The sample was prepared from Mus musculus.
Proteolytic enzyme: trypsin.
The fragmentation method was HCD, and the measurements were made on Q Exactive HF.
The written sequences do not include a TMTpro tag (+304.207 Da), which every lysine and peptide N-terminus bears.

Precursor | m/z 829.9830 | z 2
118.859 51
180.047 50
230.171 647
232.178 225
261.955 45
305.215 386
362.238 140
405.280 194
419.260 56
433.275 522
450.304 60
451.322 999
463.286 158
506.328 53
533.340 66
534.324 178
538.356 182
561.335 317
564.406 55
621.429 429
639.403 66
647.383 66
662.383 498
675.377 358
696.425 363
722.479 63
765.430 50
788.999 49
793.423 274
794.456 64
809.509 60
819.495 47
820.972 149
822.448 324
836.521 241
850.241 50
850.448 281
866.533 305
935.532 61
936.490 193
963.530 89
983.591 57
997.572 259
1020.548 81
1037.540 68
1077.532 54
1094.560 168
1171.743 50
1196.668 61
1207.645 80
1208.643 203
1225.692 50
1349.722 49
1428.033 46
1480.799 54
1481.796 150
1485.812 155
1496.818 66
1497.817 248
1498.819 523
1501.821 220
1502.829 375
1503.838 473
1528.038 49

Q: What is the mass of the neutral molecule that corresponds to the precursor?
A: 1657.951 Da, obtained as 2 × (m/z − 1.00728).

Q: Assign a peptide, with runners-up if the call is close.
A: GTAQMGLGTSK, probability 90%

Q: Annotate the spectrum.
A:
mz,ion
451.322,y1+
662.383,b4+
305.215,whole tag
696.425,y4+
866.533,y6+
850.448,b6+
793.423,b5+
997.572,y7+
1208.643,b10+
538.356,y2+
534.324,b3+
463.286,b2+
820.972,p-H2O++
362.238,b1+
963.530,b7+
1020.548,b8+
639.403,y3+
1196.668,y9+
935.532,a7+
809.509,y5+
506.328,a3+
765.430,a5+
Probably mixed in: QQNFNTGIK, charge 2, m/z 829.48; its peaks: b2+ 561.335, y2+ 564.406, y3+ 621.429, b3+ 675.377, y4+ 722.479, b4+ 822.448, y5+ 836.521, b5+ 936.490, y6+ 983.591, b6+ 1037.540, b7+ 1094.560, b8+ 1207.645, y8+ 1225.692